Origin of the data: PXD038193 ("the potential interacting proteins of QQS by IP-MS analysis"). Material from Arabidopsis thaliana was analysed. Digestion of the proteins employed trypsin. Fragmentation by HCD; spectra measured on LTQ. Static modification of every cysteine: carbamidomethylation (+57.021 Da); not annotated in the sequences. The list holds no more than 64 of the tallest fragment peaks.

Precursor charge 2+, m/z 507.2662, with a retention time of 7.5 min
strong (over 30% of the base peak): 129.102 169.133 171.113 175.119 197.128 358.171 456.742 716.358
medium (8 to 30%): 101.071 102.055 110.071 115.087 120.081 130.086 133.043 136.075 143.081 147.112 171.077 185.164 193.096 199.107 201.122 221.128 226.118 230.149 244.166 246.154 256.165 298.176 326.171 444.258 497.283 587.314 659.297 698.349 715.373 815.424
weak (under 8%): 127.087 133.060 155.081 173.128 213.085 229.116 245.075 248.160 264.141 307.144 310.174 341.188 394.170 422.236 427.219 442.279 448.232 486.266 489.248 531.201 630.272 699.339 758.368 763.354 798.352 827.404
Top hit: TPVETKPQN
Certainty: 99%
Theoretical neutral mass: 1012.5189 Da
Backbone bonds with an ion: 7 of 8
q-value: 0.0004
Measured neutral mass: 1012.518 Da
Order not shown by the fragments: P7-Q8
Peak annotations:
| m/z | ion |
|---|---|
| 358.17 | y3 |
| 456.74 | y8++ |
| 716.36 | y6 |
| 171.11 | a2 |
| 199.11 | b2 |
| 815.42 | y7 |
| 587.31 | y5 |
| 298.18 | b3 |
| 326.17 | internal-PVE |
| 698.35 | y6-H2O |
| 102.06 | immonium E |
| 101.07 | immonium Q |
| 486.27 | y4 |
| 133.06 | y1 |
| 427.22 | b4 |
| 448.23 | y8-NH3++ |